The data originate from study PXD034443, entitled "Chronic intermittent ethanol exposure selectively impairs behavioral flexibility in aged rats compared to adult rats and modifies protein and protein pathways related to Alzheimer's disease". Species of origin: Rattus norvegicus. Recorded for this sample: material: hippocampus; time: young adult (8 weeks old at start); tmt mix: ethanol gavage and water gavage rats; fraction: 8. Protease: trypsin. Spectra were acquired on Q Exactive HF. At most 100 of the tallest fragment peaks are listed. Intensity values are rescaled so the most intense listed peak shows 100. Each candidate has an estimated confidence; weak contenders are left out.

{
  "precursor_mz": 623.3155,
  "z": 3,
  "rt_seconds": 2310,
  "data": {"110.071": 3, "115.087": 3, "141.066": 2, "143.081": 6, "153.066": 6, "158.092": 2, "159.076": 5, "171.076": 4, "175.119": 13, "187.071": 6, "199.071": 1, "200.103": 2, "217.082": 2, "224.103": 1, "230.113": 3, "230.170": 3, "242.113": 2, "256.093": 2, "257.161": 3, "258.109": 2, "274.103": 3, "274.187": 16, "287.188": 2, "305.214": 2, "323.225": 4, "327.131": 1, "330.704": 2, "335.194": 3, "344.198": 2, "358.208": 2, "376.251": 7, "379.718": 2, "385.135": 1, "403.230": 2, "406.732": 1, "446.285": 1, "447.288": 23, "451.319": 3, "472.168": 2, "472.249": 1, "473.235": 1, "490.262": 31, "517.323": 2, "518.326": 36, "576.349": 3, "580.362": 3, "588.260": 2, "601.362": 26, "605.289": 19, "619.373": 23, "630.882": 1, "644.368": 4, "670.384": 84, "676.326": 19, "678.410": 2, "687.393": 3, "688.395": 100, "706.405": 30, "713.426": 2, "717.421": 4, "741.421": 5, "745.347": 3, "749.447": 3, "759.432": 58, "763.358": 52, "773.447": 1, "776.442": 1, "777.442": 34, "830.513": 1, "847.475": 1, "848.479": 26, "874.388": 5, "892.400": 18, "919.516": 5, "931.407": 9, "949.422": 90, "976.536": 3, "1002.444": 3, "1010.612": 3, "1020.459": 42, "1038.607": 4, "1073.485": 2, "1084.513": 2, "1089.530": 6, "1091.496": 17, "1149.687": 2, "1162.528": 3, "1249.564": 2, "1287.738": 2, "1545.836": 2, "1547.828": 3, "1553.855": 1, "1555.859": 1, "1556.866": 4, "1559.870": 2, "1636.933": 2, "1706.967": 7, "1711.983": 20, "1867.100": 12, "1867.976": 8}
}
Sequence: (tmtpro)-AAATSAAAGESADSEVR [0.99]
Modified residues: a TMTpro tag on the N-terminus | Formula: C69[13C]7H127N21[15N]2O31 | Calculated mass: 1866.9244 Da | Mass error: +0.2 ppm | Explained intensity: 76% | Bonds covered: 16 of 16 | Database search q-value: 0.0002 | Taxon: Rattus norvegicus | Neutral mass: 1866.925 Da | Order not shown by the fragments: none
Assignments: y1 at 175.119 | y2 at 274.187 | y3 at 403.230 | y4 at 490.262 | y5 at 605.289 | y6 at 676.326 | y7 at 763.358 | y8 at 892.400 | y9 at 949.422 | y10 at 1020.459 | y11 at 1091.496 | y12 at 1162.528 | y13 at 1249.564 | b1 at 376.251 | b2 at 447.288 | b3 at 518.326 | b4 at 619.373 | b5 at 706.405 | b6 at 777.442 | b7 at 848.479 | b8 at 919.516 | b9 at 976.536 | y1-NH3 at 158.092 | y2-NH3 at 257.161 | y4-H2O at 472.249 | y4-NH3 at 473.235 | y5-NH3 at 588.260 | y7-H2O at 745.347 | y8-H2O at 874.388 | y9-H2O at 931.407 | y10-H2O at 1002.444 | y11-H2O at 1073.485 | b4-H2O at 601.362 | b5-H2O at 688.395 | b6-H2O at 759.432 | a5 at 678.410 | a6 at 749.447 | int. AA-CO at 115.087 | int. SA-H2O at 141.066 | int. AA at 143.081 | int. SA at 159.076 | int. GE at 187.071 | int. ES-H2O at 199.071 | int. AAG at 200.103 | int. ES at 217.082 | int. SAA at 230.113 | int. GES-H2O at 256.093 | int. AGE at 258.109 | int. GES at 274.103 | cleaved tag at 305.214